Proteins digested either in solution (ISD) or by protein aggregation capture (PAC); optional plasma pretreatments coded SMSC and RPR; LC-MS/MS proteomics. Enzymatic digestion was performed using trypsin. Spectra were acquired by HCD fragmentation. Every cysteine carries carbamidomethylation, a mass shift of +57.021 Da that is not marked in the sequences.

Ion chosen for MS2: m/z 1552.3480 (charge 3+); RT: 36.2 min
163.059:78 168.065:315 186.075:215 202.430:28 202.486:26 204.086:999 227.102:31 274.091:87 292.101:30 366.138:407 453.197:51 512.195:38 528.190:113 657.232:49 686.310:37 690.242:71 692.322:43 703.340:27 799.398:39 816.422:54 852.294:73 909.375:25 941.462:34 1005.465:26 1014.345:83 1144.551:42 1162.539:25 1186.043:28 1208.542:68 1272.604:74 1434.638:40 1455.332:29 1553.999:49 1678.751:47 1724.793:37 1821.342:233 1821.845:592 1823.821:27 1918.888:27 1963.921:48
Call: unknown